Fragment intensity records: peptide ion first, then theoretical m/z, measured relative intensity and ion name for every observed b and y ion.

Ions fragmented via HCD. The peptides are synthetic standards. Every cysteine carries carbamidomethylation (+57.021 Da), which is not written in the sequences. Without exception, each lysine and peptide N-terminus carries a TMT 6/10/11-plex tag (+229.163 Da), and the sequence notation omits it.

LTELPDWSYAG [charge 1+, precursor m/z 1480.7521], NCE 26
343.254 7 b1
444.302 6 b2
573.345 36 b3
686.429 100 b4
783.481 3 b5
795.331 16 y7
898.508 68 b6
908.415 7 y8
1084.588 31 b7
1138.505 2 y10
1171.620 26 b8
1334.683 23 b9
1405.720 30 b10

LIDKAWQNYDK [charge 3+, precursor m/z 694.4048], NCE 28
343.254 34 b1
376.276 100 y1
456.338 17 b2
464.815 18 b4^2
491.303 24 y2
500.334 36 b5^2
571.365 72 b3
593.373 34 b6^2
654.366 19 y3
657.403 47 b7^2
714.424 25 b8^2
755.925 58 y8^2
768.409 29 y4
795.956 8 b9^2
813.438 11 y9^2
853.469 30 b10^2
869.980 15 y10^2
896.468 15 y5
1082.547 6 y6
1153.584 4 y7

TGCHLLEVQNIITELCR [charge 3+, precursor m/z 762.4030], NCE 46
175.119 23 y1
331.218 5 b1
335.150 6 y2
343.168 100 b4^2
388.239 13 b2
399.710 43 b5^2
448.234 13 y3
456.252 14 b6^2
520.773 17 b7^2
548.270 97 b3
570.308 2 b8^2
577.276 5 y4
678.324 13 y5
685.329 63 b4
791.408 15 y6
798.413 12 b5
904.492 5 y7
911.497 4 b6
1018.535 7 y8
1040.540 5 b7
1146.594 4 y9
1245.662 3 y10
1374.705 2 y11